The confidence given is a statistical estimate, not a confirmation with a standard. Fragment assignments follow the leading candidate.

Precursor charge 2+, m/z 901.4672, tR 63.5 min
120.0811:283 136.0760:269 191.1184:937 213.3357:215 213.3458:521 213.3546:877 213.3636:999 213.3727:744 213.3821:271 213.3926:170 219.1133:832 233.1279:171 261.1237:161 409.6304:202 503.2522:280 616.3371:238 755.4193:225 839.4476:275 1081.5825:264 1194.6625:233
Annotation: 839.4476 = y7 | 1081.5825 = y9 +EI | 1194.6625 = y10 +L | 219.1133 = b2 +AF | 191.1184 = a2 | 503.2522 = internal EPYL | 616.3371 = internal PYLEI | 120.0811 = imm F | 136.0760 = imm Y
Interpretation: AFEPYLEILEVYSTK
Match confidence: probable
Formula: C86H128N16O26
Error: +0.7 ppm
Bonds covered: 4 of 14
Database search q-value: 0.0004
Protein match: Sphingosine-1-phosphate lyase 1 (SGPL1, O95470)
Position in protein: 11-25
Measured neutral mass: 1800.920 Da
Residues the ladder does not order: A1-F2, E3-Y5, E7-I8, L9-K15

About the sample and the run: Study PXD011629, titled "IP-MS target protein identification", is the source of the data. Recorded for this sample: material: SDS-PAGE gel band of immunoprecipitate; treatment: immunoprecipitation with monoclonal antibody; extract: antibody pull-down, in-gel digest. enzyme=trypsin. Acquired with HCD fragmentation.